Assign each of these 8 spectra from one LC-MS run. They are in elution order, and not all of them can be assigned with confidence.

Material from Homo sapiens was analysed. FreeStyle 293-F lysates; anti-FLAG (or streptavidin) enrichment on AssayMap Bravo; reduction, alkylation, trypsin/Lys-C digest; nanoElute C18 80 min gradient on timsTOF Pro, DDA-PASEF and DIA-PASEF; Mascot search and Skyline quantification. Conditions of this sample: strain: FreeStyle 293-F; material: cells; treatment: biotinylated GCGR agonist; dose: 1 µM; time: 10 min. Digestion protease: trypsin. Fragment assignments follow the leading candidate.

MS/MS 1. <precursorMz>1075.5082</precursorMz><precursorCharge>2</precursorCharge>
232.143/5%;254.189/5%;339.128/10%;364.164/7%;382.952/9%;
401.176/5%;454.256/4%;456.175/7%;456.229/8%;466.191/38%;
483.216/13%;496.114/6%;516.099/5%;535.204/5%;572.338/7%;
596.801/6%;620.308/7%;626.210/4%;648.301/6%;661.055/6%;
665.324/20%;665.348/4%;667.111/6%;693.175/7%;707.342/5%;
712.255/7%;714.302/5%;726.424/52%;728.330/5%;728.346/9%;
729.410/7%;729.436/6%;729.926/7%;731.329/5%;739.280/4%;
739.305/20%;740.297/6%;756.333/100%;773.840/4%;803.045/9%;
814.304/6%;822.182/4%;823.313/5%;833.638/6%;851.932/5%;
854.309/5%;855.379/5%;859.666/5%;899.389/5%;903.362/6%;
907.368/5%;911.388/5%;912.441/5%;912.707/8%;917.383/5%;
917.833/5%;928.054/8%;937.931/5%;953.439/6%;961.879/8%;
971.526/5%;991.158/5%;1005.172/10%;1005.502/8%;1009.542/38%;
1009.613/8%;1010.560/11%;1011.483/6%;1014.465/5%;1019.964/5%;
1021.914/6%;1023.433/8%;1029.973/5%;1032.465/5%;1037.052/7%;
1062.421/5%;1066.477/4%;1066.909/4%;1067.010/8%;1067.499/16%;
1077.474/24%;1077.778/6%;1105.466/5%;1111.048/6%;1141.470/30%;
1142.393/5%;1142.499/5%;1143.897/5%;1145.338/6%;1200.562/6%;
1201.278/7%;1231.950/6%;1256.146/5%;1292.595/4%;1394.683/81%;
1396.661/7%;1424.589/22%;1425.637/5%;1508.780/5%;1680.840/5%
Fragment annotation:
| m/z | ion |
|---|---|
| 756.333 | b_7 |
| 1394.683 | y_13 |
| 726.424 | y_7 |
| 1009.542 | y_10 |
| 1141.470 | b_10 |
| 1424.589 | b_13 |
| 483.216 | b_5 |
| 912.441 | y_17++ |
| 232.143 | y_2 |
Potential peptides:
#1 (+57.02)-GPDGVC(+57.02)IPC(+57.02)QPGEPGQLVGR (30%)
#2 none of these (70%)

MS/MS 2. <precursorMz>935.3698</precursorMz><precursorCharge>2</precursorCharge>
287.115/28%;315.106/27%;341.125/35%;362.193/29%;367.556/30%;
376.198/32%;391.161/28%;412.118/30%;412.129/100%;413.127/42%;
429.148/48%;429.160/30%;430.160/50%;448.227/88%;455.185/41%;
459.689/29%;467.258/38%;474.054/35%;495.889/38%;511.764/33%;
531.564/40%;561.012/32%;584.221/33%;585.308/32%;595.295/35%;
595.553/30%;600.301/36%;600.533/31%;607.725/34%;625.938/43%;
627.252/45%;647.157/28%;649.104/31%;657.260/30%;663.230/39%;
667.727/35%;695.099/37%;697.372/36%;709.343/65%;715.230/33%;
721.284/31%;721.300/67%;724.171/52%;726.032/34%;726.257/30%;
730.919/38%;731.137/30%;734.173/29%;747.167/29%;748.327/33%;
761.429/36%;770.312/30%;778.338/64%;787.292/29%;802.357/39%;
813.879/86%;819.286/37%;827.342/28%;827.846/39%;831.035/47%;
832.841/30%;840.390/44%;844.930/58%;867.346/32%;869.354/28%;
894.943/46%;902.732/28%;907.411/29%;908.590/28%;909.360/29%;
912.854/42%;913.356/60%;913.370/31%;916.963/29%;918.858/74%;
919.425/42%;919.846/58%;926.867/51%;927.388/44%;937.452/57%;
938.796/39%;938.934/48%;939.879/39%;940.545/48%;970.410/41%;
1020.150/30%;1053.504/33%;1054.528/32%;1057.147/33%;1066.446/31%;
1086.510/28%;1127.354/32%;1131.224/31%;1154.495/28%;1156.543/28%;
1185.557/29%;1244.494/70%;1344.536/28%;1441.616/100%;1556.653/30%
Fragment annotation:
| m/z | ion |
|---|---|
| 412.129 | b_3-NH3 |
| 1441.616 | y_11 |
| 448.227 | y_3 |
| 721.300 | y_11++ |
| 709.343 | y_5 |
| 778.338 | y_12++ |
| 926.867 | precursor-NH3++ |
| 627.252 | b_5 |
| 840.390 | y_6 |
| 595.295 | y_4 |
| 1066.446 | y_8-NH3 |
| 429.160 | b_3 |
| 787.292 | b_6 |
| 287.115 | a_2 |
| 1344.536 | y_10 |
| 315.106 | b_2 |
Potential peptides:
#1 (+57.02)-C(+57.02)PNPTC(+57.02)ENMNFSWR (70%)
#2 none of these (30%)

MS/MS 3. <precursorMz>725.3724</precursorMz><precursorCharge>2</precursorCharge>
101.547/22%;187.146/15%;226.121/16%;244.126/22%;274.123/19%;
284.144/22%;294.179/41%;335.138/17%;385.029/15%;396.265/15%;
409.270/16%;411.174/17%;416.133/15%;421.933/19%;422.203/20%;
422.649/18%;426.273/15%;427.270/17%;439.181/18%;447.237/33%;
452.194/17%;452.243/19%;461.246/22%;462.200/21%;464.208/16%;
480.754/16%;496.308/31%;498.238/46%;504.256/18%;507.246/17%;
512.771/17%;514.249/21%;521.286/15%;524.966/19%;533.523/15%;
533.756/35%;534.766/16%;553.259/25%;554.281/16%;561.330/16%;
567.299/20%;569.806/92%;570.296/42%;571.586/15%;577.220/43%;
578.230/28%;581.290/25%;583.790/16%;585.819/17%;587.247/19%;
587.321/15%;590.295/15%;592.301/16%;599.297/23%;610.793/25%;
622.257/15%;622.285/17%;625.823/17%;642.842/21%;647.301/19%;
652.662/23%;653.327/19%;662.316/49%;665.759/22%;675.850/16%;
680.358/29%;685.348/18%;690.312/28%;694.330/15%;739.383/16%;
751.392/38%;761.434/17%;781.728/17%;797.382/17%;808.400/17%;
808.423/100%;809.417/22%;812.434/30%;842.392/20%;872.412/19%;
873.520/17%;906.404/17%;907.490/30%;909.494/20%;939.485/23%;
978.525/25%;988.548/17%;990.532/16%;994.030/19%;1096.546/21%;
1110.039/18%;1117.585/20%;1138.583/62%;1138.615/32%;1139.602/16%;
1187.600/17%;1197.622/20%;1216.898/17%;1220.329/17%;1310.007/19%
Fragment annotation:
| m/z | ion |
|---|---|
| 662.316 | a_5 |
| 577.220 | b_4 |
| 447.237 | y_3 |
| 690.312 | b_5 |
| 244.126 | y_2-NH3 |
| 462.200 | b_3 |
| 1117.585 | y_9 |
| 872.412 | b_7-H2O |
| 873.520 | y_7 |
| 988.548 | y_8 |
Potential peptides:
#1 (+57.02)-FQEDIISIWNK (40%)
#2 none of these (60%)

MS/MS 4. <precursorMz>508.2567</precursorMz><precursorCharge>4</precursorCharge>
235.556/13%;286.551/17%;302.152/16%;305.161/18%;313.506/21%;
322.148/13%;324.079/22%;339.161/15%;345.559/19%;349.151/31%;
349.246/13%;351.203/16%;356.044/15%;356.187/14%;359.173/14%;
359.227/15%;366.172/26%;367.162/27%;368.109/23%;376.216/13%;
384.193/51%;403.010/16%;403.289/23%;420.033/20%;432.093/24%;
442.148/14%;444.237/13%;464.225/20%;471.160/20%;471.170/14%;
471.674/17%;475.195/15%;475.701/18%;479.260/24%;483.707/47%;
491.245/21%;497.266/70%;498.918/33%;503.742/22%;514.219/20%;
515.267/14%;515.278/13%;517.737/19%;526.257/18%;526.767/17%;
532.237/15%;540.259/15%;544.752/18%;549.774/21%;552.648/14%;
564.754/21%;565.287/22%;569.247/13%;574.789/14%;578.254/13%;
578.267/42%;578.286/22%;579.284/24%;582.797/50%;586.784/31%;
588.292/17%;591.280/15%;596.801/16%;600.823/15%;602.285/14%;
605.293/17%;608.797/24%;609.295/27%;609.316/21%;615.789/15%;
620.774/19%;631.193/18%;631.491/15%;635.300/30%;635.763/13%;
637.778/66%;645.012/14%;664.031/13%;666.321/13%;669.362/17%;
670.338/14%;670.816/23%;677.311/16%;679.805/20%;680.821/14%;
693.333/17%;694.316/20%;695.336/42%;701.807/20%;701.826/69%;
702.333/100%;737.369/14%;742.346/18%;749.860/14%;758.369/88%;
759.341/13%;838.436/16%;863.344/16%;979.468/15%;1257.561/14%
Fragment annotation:
| m/z | ion |
|---|---|
| 702.333 | y_12++ M+1 |
| 758.369 | y_13++ |
| 497.266 | b_5-H2O |
| 701.826 | y_12++ |
| 384.193 | b_4-H2O |
| 578.286 | y_5 |
| 491.245 | y_4 |
| 838.436 | y_7 |
| 749.860 | y_13-NH3++ |
| 376.216 | y_3 |
| 515.278 | b_5 |
| 666.321 | y_11++ |
Potential peptides:
#1 QATTIIADNIIFLSDQTK and a calcium ion in place of two protons (+37.947 Da), position not fixed by the fragments (40%)
#2 none of these (60%)

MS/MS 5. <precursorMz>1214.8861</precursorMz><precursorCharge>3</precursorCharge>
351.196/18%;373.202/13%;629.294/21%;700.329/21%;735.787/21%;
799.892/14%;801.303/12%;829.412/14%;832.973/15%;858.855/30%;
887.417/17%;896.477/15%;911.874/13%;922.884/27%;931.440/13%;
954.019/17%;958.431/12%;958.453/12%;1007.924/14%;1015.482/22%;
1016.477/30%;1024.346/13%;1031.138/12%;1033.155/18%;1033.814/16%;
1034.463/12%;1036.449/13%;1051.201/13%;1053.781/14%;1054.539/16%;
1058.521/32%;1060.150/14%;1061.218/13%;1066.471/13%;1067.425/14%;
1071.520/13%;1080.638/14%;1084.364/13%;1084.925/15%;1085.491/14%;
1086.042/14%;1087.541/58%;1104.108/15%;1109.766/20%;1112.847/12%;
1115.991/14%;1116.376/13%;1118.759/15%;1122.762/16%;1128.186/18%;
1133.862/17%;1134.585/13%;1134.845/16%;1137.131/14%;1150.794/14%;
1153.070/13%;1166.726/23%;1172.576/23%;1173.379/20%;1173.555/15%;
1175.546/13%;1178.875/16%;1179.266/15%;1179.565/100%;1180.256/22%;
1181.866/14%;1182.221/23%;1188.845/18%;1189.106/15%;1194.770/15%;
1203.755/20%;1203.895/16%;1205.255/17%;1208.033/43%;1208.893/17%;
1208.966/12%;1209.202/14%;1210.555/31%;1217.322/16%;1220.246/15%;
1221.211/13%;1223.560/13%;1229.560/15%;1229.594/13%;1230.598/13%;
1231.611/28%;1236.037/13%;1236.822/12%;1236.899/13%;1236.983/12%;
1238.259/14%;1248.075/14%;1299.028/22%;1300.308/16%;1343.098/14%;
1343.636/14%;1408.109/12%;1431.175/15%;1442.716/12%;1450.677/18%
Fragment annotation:
| m/z | ion |
|---|---|
| 858.855 | b_15++ |
| 922.884 | b_16++ |
| 1172.576 | y_10 |
| 735.787 | b_13++ |
| 1208.893 | precursor-H2O+++ |
| 1209.202 | precursor-NH3+++ |
| 1343.098 | b_24++ |
| 829.412 | y_7 |
| 1007.924 | b_18++ |
| 1236.037 | b_22++ |
| 1071.520 | y_9 |
| 1036.449 | b_19++ |
| 1134.585 | y_20-H2O++ |
| 958.453 | y_8 |
Potential peptides:
#1 HDSEQDNSDNNTIFVQGLGE(+57.02)NVTIESVADYFK (15%)
#2 (+57.02)-HDSEQDNSDNNTIFVQGLGENVTIESVADYFK (5%)
#3 HDSEQDNSDNNTIFVQGLGENVTIESVAD(+57.02)YFK (5%)
#4 none of these (75%)
The site of the modification is ambiguous.

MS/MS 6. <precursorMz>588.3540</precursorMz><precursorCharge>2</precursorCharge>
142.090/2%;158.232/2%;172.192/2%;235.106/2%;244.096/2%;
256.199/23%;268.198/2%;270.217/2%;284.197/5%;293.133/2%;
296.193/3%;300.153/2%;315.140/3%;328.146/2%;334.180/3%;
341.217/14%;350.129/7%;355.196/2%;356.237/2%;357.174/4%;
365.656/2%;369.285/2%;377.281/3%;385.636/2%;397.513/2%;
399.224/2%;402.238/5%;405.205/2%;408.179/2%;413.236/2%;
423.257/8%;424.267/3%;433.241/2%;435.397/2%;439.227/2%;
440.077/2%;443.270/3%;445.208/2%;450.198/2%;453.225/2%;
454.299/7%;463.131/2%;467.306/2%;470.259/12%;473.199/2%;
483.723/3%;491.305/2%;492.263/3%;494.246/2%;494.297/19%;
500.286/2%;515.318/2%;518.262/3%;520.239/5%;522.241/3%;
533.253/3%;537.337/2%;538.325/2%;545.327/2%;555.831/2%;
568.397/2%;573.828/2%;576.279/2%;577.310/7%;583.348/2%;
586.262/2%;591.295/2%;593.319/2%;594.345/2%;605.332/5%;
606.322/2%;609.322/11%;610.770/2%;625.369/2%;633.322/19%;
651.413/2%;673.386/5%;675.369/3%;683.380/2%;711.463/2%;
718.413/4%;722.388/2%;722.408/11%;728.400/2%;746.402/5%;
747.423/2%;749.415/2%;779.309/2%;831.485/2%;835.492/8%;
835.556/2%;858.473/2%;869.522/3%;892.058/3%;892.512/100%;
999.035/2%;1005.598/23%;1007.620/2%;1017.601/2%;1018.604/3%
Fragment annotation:
| m/z | ion |
|---|---|
| 892.512 | y_8 |
| 256.199 | a_2 |
| 1005.598 | y_9 |
| 494.297 | y_4 |
| 341.217 | b_3 |
| 609.322 | y_5 |
| 722.408 | y_6 |
| 423.257 | y_3 |
| 835.492 | y_7 |
| 454.299 | b_4 |
| 284.197 | b_2 |
| 235.106 | internal AY |
| 300.153 | internal LDA |
| 399.224 | internal GLLD |
| 413.236 | internal LLDA |
Potential peptides:
#1 (+57.02)-ILGLLDAYLK (85%)
#2 none of these (15%)
Modifications: carbamidomethylation on the N-terminus | Molecular formula: C56H94N12O15 | Monoisotopic mass: 1174.6962 Da | Error: -2.3 ppm | Share of listed intensity explained: 50% | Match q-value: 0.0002 | Protein: Elongation factor 1-gamma (EEF1G, P26641)

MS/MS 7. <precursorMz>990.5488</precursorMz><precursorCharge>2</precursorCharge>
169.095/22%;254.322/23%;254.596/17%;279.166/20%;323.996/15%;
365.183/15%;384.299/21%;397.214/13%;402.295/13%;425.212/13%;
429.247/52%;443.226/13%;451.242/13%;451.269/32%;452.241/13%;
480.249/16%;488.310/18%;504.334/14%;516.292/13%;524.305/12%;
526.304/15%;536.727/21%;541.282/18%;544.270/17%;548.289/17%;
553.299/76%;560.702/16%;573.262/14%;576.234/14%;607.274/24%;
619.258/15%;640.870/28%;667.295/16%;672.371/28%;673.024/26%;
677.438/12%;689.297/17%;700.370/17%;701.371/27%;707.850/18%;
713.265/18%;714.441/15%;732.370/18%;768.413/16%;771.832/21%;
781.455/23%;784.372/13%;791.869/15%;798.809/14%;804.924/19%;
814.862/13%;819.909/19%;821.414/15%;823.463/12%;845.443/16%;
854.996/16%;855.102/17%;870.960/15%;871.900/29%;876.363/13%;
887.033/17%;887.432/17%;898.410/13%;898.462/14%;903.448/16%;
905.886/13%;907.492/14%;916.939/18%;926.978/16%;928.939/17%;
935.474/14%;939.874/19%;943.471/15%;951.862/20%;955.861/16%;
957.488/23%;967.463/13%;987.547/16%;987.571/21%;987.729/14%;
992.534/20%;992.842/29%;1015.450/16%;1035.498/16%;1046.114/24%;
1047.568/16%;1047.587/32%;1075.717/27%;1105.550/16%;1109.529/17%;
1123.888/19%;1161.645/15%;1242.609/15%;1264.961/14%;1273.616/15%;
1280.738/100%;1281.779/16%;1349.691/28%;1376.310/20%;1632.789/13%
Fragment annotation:
| m/z | ion |
|---|---|
| 1280.738 | y_12 |
| 553.299 | b_5 |
| 672.371 | a_6 |
| 640.870 | y_12++ |
| 987.571 | y_9 |
| 700.370 | b_6 |
| 854.996 | y_16++ |
Potential peptides:
#1 (+57.02)-VDPALFPPVPLFTAVPSR (35%)
#2 none of these (65%)

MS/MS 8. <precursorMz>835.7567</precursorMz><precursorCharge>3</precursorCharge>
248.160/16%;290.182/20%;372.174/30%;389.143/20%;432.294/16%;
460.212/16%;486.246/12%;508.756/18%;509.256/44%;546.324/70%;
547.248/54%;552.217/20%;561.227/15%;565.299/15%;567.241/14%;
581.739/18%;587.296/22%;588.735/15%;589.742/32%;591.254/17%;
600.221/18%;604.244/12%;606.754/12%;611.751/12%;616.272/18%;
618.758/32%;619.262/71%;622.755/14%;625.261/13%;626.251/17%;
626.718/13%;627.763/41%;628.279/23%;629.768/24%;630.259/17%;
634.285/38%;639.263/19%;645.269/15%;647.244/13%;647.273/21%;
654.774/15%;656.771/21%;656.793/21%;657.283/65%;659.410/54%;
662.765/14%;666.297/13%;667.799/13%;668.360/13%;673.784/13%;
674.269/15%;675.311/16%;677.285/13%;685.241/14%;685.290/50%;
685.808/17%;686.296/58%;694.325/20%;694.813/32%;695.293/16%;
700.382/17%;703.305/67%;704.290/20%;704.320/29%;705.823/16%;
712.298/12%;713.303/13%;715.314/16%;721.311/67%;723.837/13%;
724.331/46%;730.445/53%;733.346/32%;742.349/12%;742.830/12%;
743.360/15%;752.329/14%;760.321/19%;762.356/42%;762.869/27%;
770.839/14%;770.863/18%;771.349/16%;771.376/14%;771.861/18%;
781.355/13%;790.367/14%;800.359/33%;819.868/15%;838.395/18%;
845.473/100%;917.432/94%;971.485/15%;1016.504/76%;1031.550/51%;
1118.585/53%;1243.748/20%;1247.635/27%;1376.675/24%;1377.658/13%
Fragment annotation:
| m/z | ion |
|---|---|
| 845.473 | y_8 |
| 917.432 | b_8 |
| 1016.504 | b_9 |
| 546.324 | y_5 |
| 721.311 | b_6 |
| 703.305 | b_6-H2O |
| 659.410 | y_6 |
| 547.248 | b_4 |
| 730.445 | y_7 |
| 1118.585 | y_10 |
| 1031.550 | y_9 |
| 634.285 | b_5 |
| 800.359 | b_7-H2O |
| 372.174 | internal LEE |
| 1247.635 | y_11 |
| 1376.675 | y_12 |
| 389.143 | internal SWD |
| 704.290 | b_6-NH3 |
| 290.182 | a_2 |
| 616.272 | b_5-H2O |
| 248.160 | y_2 |
| 971.485 | y_18-NH3++ |
Potential peptides:
#1 (+57.02)-LFNDSSPVVLEESWDALNAITK (60%)
#2 LFND(+57.02)SSPVVLEESWDALNAITK (5%)
#3 none of these (35%)
The site of the modification is ambiguous.